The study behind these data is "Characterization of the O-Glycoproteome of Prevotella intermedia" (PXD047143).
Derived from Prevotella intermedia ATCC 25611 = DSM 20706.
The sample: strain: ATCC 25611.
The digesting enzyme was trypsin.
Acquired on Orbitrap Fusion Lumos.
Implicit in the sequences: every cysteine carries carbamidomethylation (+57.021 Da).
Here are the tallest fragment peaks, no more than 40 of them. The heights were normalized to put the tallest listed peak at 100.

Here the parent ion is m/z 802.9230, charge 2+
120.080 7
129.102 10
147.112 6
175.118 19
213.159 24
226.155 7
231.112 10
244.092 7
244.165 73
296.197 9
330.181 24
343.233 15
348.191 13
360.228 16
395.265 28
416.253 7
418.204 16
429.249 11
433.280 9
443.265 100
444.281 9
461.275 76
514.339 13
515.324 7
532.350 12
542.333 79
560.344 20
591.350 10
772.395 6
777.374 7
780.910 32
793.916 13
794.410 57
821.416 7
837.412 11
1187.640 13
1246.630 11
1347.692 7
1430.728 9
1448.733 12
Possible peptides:
1) RTTPSIVGFVEGGER (high)
Modifications: none
Calculated monoisotopic mass: 1603.8318 Da
Intensity explained: 20%
Bond coverage: 5 of 14
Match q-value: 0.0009
Protein: Chaperone protein DnaK (dnaK, A0A2G8I9B2)
Peak identities: {"imm F": 120.080, "y1": 175.118, "y4": 418.204, "prec-H2O++": 793.916, "prec-NH3++": 794.410, "b11": 1187.640, "y12": 1246.630, "y13": 1347.692, "b14": 1430.728, "y14": 1448.733}